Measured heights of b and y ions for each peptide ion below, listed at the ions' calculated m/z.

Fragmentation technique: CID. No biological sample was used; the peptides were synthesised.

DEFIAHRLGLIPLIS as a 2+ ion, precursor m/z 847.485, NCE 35
245.077: 1 [b2]
332.218: 1 [y3]
392.145: 5 [b3]
429.271: 32 [y4]
435.217: 1 [b7 2+]
491.759: 1 [b8 2+]
505.229: 2 [b4]
520.270: 3 [b9 2+]
542.355: 6 [y5]
559.856: 1 [y10 2+]
576.812: 9 [b10 2+]
595.374: 1 [y11 2+]
633.354: 20 [b11 2+]
651.916: 1 [y12 2+]
655.439: 1 [y6]
681.880: 9 [b12 2+]
712.460: 2 [y7]
713.325: 9 [b6]
725.451: 8 [y13 2+]
738.422: 35 [b13 2+]
794.964: 100 [b14 2+]
825.544: 3 [y8]
869.426: 6 [b7]
981.646: 10 [y9]
982.510: 12 [b8]
1039.532: 4 [b9]
1118.704: 10 [y10]
1152.616: 13 [b10]
1189.742: 9 [y11]
1265.700: 90 [b11]
1302.826: 1 [y12]
1362.753: 1 [b12]
1449.894: 1 [y13]
1475.837: 1 [b13]
1588.921: 1 [b14]

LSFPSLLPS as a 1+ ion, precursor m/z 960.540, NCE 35
316.187: 1 [y3]
348.192: 1 [b3]
429.271: 1 [y4]
445.245: 1 [b4]
532.277: 3 [b5]
613.356: 28 [y6]
645.361: 14 [b6]
758.445: 100 [b7]
760.424: 9 [y7]
847.456: 9 [y8]
855.497: 24 [b8]

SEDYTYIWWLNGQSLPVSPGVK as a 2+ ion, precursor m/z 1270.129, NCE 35
400.255: 16 [y4]
487.287: 21 [y5]
495.172: 1 [b4]
534.806: 1 [y11 2+]
586.356: 1 [y6]
596.220: 2 [b5]
648.370: 1 [y13 2+]
683.409: 100 [y7]
741.409: 6 [y14 2+]
759.283: 3 [b6]
796.493: 17 [y8]
834.449: 1 [y15 2+]
872.367: 9 [b7]
883.525: 28 [y9]
972.523: 1 [y17 2+]
1011.583: 4 [y10]
1058.447: 9 [b8]
1068.605: 17 [y11]
1182.648: 21 [y12]
1226.613: 12 [y21 2+]
1244.526: 12 [b9]
1295.732: 12 [y13]
1357.610: 11 [b10]
1471.653: 9 [b11]
1481.811: 20 [y14]
1528.674: 3 [b12]
1656.733: 15 [b13]
1667.890: 22 [y15]
1743.765: 11 [b14]
1780.974: 5 [y16]
1856.849: 37 [b15]
1944.038: 1 [y17]
1953.902: 1 [b16]

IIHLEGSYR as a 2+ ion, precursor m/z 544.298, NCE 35
175.119: 1 [y1]
227.175: 1 [b2]
239.163: 1 [b4 2+]
241.622: 1 [y4 2+]
306.143: 1 [y5 2+]
332.195: 1 [b6 2+]
338.182: 1 [y2]
364.234: 15 [b3]
375.711: 1 [b7 2+]
425.214: 1 [y3]
431.214: 100 [y7 2+]
457.243: 1 [b8 2+]
477.318: 5 [b4]
482.236: 10 [y4]
487.756: 9 [y8 2+]
606.361: 5 [b5]
611.278: 20 [y5]
663.382: 1 [b6]
724.362: 24 [y6]
750.414: 1 [b7]
861.421: 13 [y7]
913.478: 1 [b8]
974.505: 1 [y8]

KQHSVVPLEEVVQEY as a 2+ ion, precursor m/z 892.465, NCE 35
257.161: 1 [b2]
311.124: 1 [y2]
394.220: 2 [b3]
439.182: 5 [y3]
445.266: 1 [b8 2+]
481.252: 1 [b4]
509.788: 1 [b9 2+]
538.251: 3 [y4]
574.309: 3 [b10 2+]
580.320: 10 [b5]
623.843: 8 [b11 2+]
637.319: 2 [y5]
673.377: 12 [b12 2+]
679.389: 72 [b6]
737.407: 39 [b13 2+]
764.388: 2 [y13 2+]
766.362: 4 [y6]
776.441: 2 [b7]
801.928: 100 [b14 2+]
828.417: 4 [y14 2+]
895.404: 1 [y7]
1008.488: 1 [y8]
1018.568: 9 [b9]
1105.541: 70 [y9]
1147.611: 10 [b10]
1204.610: 13 [y10]
1246.679: 20 [b11]
1303.678: 1 [y11]
1345.747: 28 [b12]
1390.710: 2 [y12]
1473.806: 2 [b13]
1527.769: 4 [y13]
1655.828: 1 [y14]

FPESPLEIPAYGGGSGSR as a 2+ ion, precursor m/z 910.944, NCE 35
262.151: 1 [y2]
319.172: 2 [y3]
374.171: 6 [b3]
406.188: 1 [y9 2+]
406.204: 1 [y4]
461.203: 14 [b4]
463.226: 4 [y5]
511.257: 2 [y11 2+]
520.247: 8 [y6]
558.256: 1 [b5]
577.269: 26 [y7]
632.320: 1 [y13 2+]
671.340: 8 [b6]
680.846: 11 [y14 2+]
724.362: 7 [y15 2+]
740.332: 17 [y8]
788.884: 1 [y16 2+]
800.383: 30 [b7]
811.369: 8 [y9]
837.410: 22 [y17 2+]
908.422: 1 [y10]
913.467: 1 [b8]
1010.519: 1 [b9]
1021.506: 75 [y11]
1081.556: 7 [b10]
1150.549: 33 [y12]
1244.620: 12 [b11]
1263.633: 9 [y13]
1301.641: 3 [b12]
1358.663: 1 [b13]
1360.686: 100 [y14]
1415.684: 1 [b14]
1447.718: 26 [y15]
1502.716: 1 [b15]
1559.738: 2 [b16]
1576.760: 8 [y16]
1646.770: 1 [b17]
1673.813: 1 [y17]

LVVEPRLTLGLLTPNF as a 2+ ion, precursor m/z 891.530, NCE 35
280.129: 3 [y2]
312.228: 1 [b3]
377.182: 75 [y3]
441.271: 4 [b4]
478.230: 43 [y4]
511.324: 1 [b9 2+]
538.324: 1 [b5]
539.835: 1 [b10 2+]
591.314: 7 [y5]
596.377: 3 [b11 2+]
652.919: 3 [b12 2+]
671.398: 6 [y12 2+]
694.425: 6 [b6]
703.443: 11 [b13 2+]
704.398: 6 [y6]
735.919: 4 [y13 2+]
751.969: 2 [b14 2+]
761.419: 12 [y7]
807.509: 5 [b7]
808.990: 5 [b15 2+]
834.988: 1 [y15 2+]
874.503: 17 [y8]
908.556: 6 [b8]
975.551: 3 [y9]
1021.640: 16 [b9]
1078.662: 5 [b10]
1088.635: 1 [y10]
1191.746: 27 [b11]
1244.736: 1 [y11]
1304.830: 54 [b12]
1341.789: 12 [y12]
1405.878: 100 [b13]
1470.832: 3 [y13]
1502.930: 1 [b14]
1569.900: 1 [y14]
1668.968: 1 [y15]

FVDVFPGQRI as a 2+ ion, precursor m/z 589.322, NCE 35
247.144: 10 [b2]
285.672: 1 [y5 2+]
288.203: 2 [y2]
359.206: 1 [y6 2+]
362.171: 26 [b3]
408.740: 1 [y7 2+]
416.262: 3 [y3]
461.239: 24 [b4]
466.253: 1 [y8 2+]
473.283: 4 [y4]
515.788: 1 [y9 2+]
523.775: 12 [b9 2+]
570.336: 100 [y5]
608.308: 36 [b5]
705.361: 2 [b6]
717.404: 66 [y6]
762.382: 1 [b7]
816.473: 9 [y7]
890.441: 2 [b8]
931.500: 37 [y8]
1030.568: 1 [y9]
1046.542: 1 [b9]

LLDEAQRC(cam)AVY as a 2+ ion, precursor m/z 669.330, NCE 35
227.175: 1 [b2]
281.150: 5 [y2]
342.202: 3 [b3]
352.187: 1 [y3]
398.692: 1 [y6 2+]
434.211: 1 [y7 2+]
471.245: 2 [b4]
493.740: 2 [b8 2+]
498.732: 1 [y8 2+]
512.217: 3 [y4]
529.258: 46 [b9 2+]
542.282: 1 [b5]
556.245: 6 [y9 2+]
578.793: 100 [b10 2+]
612.788: 1 [y10 2+]
670.341: 1 [b6]
796.377: 3 [y6]
826.442: 5 [b7]
867.414: 2 [y7]
986.472: 2 [b8]
996.457: 1 [y8]
1057.510: 17 [b9]
1111.484: 3 [y9]
1156.578: 5 [b10]
1224.568: 1 [y10]

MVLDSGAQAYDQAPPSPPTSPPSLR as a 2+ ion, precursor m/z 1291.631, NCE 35
375.235: 1 [y3]
459.227: 1 [b4]
472.288: 1 [y4]
546.259: 1 [b5]
569.341: 8 [y5]
603.281: 1 [b6]
616.835: 1 [y12 2+]
652.354: 1 [y13 2+]
656.373: 3 [y6]
674.318: 1 [b7]
716.383: 1 [y14 2+]
757.420: 1 [y7]
802.376: 1 [b8]
854.473: 1 [y8]
855.428: 1 [y16 2+]
873.413: 2 [b9]
951.526: 41 [y9]
954.976: 1 [y18 2+]
990.495: 1 [y19 2+]
1036.477: 2 [b10]
1038.558: 2 [y10]
1062.521: 2 [y21 2+]
1135.611: 5 [y11]
1151.504: 3 [b11]
1176.577: 2 [y23 2+]
1226.111: 1 [y24 2+]
1232.663: 100 [y12]
1279.562: 2 [b12]
1303.700: 7 [y13]
1350.599: 38 [b13]
1431.759: 3 [y14]
1447.652: 1 [b14]
1544.705: 1 [b15]
1546.786: 6 [y15]
1631.737: 13 [b16]
1709.849: 4 [y16]
1728.790: 1 [b17]
1780.886: 3 [y17]
1825.843: 1 [b18]
1908.945: 1 [y18]
1926.890: 1 [b19]
1979.982: 1 [y19]

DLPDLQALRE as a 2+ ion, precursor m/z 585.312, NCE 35
229.118: 2 [b2]
304.162: 8 [y2]
326.171: 1 [b3]
365.216: 1 [y6 2+]
417.246: 3 [y3]
441.198: 1 [b4]
471.256: 100 [y8 2+]
488.283: 5 [y4]
511.785: 22 [b9 2+]
527.798: 1 [y9 2+]
554.282: 3 [b5]
616.341: 5 [y5]
682.341: 2 [b6]
729.425: 2 [y6]
753.378: 2 [b7]
844.452: 1 [y7]
866.462: 7 [b8]
941.505: 12 [y8]
1022.563: 5 [b9]
1054.589: 1 [y9]

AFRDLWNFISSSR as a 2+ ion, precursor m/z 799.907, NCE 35
262.151: 6 [y2]
348.687: 1 [y6 2+]
349.183: 9 [y3]
375.214: 22 [b3]
395.206: 2 [b6 2+]
405.709: 1 [y7 2+]
436.215: 31 [y4]
452.227: 3 [b7 2+]
490.241: 69 [b4]
525.761: 4 [b8 2+]
549.299: 23 [y5]
555.291: 3 [y9 2+]
582.303: 4 [b9 2+]
603.325: 15 [b5]
625.819: 5 [b10 2+]
669.336: 4 [b11 2+]
690.855: 25 [y11 2+]
696.367: 40 [y6]
764.389: 17 [y12 2+]
789.404: 20 [b6]
810.410: 49 [y7]
903.447: 28 [b7]
996.490: 81 [y8]
1050.516: 40 [b8]
1109.574: 100 [y9]
1163.600: 52 [b9]
1224.601: 69 [y10]
1250.632: 16 [b10]
1337.664: 9 [b11]
1380.702: 2 [y11]
1424.696: 16 [b12]

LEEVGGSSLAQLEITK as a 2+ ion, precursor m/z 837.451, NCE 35
243.134: 3 [b2]
248.160: 3 [y2]
361.245: 11 [y3]
372.177: 13 [b3]
458.279: 1 [y8 2+]
471.245: 12 [b4]
490.287: 19 [y4]
528.266: 5 [b5]
545.311: 1 [y10 2+]
585.288: 4 [b6]
602.333: 2 [y12 2+]
603.371: 22 [y5]
651.867: 5 [y13 2+]
672.320: 7 [b7]
716.388: 15 [y14 2+]
731.430: 25 [y6]
759.352: 5 [b8]
780.909: 2 [y15 2+]
802.467: 55 [y7]
872.436: 13 [b9]
915.551: 23 [y8]
943.473: 10 [b10]
1002.583: 37 [y9]
1071.532: 12 [b11]
1089.615: 20 [y10]
1146.636: 39 [y11]
1184.616: 17 [b12]
1203.658: 100 [y12]
1302.726: 25 [y13]
1313.658: 15 [b13]
1426.742: 13 [b14]
1431.769: 7 [y14]
1527.790: 6 [b15]
1560.812: 1 [y15]

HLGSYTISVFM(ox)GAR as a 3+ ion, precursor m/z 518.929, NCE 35
175.119: 4 [y1]
198.106: 1 [b4 2+]
246.156: 3 [y2]
251.150: 2 [b2]
299.144: 15 [y5 2+]
303.178: 21 [y3]
330.161: 3 [b6 2+]
348.679: 11 [y6 2+]
386.703: 11 [b7 2+]
392.195: 18 [y7 2+]
395.204: 1 [b4]
430.219: 24 [b8 2+]
448.737: 9 [y8 2+]
450.213: 20 [y4]
479.753: 22 [b9 2+]
499.260: 19 [y9 2+]
553.287: 48 [b10 2+]
580.792: 1 [y10 2+]
597.281: 100 [y5]
624.308: 2 [y11 2+]
626.805: 57 [b11 2+]
655.316: 10 [b12 2+]
659.315: 17 [b6]
690.834: 9 [b13 2+]
696.350: 18 [y6]
709.361: 1 [y13 2+]
772.399: 16 [b7]
783.382: 29 [y7]
859.431: 7 [b8]
896.466: 1 [y8]
958.499: 6 [b9]
997.514: 1 [y9]
1105.568: 1 [b10]
1160.577: 1 [y10]